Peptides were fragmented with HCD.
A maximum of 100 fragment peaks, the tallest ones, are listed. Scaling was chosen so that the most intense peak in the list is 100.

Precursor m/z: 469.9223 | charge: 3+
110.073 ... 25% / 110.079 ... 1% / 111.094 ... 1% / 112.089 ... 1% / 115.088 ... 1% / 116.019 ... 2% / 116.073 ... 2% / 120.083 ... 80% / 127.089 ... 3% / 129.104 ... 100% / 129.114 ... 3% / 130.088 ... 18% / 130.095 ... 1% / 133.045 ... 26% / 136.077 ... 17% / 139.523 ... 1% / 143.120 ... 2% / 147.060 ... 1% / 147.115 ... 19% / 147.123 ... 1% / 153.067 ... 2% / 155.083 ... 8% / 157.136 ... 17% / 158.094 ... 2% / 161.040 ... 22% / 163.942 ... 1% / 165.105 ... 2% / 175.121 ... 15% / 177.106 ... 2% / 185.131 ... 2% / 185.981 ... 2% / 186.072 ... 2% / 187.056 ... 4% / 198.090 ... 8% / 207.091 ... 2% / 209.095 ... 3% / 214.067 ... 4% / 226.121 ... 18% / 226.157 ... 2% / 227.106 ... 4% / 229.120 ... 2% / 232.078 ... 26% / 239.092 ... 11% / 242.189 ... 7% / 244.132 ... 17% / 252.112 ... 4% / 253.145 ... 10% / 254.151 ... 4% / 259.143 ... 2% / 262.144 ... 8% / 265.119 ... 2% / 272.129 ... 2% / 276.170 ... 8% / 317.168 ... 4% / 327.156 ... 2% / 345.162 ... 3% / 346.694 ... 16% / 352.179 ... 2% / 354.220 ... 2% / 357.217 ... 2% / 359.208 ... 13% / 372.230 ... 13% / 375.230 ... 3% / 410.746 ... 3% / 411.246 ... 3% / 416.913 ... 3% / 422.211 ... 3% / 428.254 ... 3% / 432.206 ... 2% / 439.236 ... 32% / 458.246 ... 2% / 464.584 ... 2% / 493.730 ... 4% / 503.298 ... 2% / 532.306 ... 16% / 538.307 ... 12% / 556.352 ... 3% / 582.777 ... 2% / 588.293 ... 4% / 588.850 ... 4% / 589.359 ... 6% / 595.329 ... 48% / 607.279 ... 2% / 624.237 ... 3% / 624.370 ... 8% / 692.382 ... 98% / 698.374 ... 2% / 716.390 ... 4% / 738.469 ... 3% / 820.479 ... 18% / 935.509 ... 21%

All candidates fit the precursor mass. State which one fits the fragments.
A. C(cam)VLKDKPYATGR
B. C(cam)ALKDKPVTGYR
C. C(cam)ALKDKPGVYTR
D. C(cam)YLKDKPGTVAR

C(cam)ALKDKPGVYTR, labeled C. Count the b and y ions that match: 2 for A, 12 for B, 15 for C and 3 for D.

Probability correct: 99%
Interpreted peaks: [(112.089, "R-NH3 immonium"), (127.089, "internal-PG-CO"), (129.114, "R immonium"), (133.045, "a1"), (136.077, "Y immonium"), (155.083, "internal-PG"), (157.136, "internal-AL-CO"), (158.094, "y1-NH3"), (175.121, "y1"), (185.131, "internal-AL"), (214.067, "b2-H2O"), (226.157, "internal-KP"), (232.078, "b2"), (242.189, "internal-LK"), (244.132, "internal-KD"), (254.151, "internal-PGV"), (259.143, "y2-NH3"), (265.119, "internal-YT"), (276.170, "y2"), (317.168, "a3"), (327.156, "b3-H2O"), (345.162, "b3"), (346.694, "y6++"), (357.217, "internal-LKD"), (372.230, "internal-KDK"), (410.746, "y7++"), (422.211, "y3-NH3"), (428.254, "internal-ALKD"), (439.236, "y3"), (532.306, "y9++"), (538.307, "y4"), (588.293, "b5"), (588.850, "y10++"), (595.329, "y5"), (624.370, "y11++"), (692.382, "y6"), (698.374, "b6-H2O"), (716.390, "b6"), (820.479, "y7"), (935.509, "y8")]